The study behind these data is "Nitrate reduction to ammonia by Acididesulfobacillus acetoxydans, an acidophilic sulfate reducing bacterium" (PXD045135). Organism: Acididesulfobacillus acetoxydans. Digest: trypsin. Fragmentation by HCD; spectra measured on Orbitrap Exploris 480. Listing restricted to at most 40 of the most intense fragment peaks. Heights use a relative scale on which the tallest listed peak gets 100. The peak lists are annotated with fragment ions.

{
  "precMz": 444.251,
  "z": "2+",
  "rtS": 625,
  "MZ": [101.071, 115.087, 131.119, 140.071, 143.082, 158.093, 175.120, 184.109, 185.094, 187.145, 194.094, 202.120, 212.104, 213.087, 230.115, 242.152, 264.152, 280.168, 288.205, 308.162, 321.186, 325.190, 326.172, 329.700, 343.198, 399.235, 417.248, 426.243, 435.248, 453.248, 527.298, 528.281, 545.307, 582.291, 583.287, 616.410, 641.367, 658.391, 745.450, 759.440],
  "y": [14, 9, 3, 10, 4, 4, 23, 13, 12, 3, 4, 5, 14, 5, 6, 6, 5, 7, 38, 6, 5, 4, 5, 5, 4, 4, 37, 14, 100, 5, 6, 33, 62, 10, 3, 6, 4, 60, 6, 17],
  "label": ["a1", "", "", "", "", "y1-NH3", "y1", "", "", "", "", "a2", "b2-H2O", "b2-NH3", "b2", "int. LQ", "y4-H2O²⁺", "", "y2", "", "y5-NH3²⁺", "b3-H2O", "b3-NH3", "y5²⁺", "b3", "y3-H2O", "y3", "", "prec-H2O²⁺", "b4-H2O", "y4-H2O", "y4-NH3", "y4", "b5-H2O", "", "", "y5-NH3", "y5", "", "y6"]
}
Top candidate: QTLQEIR (0.90)
Organism: Acididesulfobacillus acetoxydans